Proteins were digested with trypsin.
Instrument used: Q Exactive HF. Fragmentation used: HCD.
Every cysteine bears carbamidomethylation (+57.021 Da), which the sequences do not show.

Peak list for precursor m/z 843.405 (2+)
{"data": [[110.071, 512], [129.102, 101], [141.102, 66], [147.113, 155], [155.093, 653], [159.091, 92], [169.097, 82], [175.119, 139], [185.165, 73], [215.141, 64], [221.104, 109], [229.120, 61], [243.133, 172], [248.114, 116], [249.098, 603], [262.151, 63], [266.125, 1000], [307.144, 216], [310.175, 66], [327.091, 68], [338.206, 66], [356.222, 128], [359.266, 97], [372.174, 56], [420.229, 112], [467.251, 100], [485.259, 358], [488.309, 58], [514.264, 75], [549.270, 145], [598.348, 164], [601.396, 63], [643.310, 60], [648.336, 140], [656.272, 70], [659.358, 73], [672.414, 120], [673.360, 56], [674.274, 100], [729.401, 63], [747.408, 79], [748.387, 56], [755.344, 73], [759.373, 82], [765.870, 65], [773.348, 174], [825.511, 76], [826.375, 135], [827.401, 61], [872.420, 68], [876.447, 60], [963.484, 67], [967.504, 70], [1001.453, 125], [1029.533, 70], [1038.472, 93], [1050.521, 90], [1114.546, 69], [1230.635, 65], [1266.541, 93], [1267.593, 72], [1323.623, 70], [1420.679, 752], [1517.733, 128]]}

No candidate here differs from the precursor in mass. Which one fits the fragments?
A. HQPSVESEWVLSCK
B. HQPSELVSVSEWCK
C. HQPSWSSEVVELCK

Option C, HQPSWSSEVVELCK. Tally of matched b and y ions: 6 for A, 5 for B and 13 for C.

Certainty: 99%
What each peak is:
Imm-H 110.071
y1-H2O 129.102
y1 147.113
Imm-W 159.091
internal-EL-CO 215.141
internal-EV 229.120
internal-EL 243.133
b2-H2O 248.114
b2-NH3 249.098
b2 266.125
y2 307.144
y3 420.229
y4 549.270
y5 648.336
internal-PSWSSE 674.274
y6-H2O 729.401
y6 747.408
y13-H2O++ 765.870
y7 876.447
y8 963.484
b9 1038.472
y9 1050.521
y11 1323.623
y12 1420.679